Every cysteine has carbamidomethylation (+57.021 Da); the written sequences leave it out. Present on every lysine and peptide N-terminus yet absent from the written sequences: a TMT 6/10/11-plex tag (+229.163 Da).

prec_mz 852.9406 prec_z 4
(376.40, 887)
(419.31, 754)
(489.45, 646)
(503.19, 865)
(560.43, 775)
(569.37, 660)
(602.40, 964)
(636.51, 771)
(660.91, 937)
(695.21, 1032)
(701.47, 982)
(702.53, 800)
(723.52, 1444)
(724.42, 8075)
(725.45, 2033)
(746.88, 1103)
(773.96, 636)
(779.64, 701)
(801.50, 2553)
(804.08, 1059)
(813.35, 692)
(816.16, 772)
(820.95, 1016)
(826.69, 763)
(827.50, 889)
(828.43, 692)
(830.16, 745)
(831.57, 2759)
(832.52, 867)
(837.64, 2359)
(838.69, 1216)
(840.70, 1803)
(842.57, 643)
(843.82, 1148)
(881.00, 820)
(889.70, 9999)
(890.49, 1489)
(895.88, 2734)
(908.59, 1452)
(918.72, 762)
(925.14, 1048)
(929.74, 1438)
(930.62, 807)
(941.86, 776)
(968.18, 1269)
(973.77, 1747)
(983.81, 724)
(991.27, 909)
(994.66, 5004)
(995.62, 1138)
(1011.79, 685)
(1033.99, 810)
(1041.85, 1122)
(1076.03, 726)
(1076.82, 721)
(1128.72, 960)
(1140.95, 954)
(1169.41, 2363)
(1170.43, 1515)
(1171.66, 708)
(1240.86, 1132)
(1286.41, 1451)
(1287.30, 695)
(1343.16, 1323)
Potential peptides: no peptide assigned

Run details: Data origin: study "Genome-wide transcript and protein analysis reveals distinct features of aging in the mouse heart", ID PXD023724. Sample from Mus musculus. Recorded for this sample: strain: Diversity Outbred; material: heart; mixed in run: 10 mice of ages 6, 12 and 18 months, both sexes. The sample was digested using trypsin. Setup: Orbitrap Fusion, CID. MS2 resolution: low (0.5 m/z tolerance).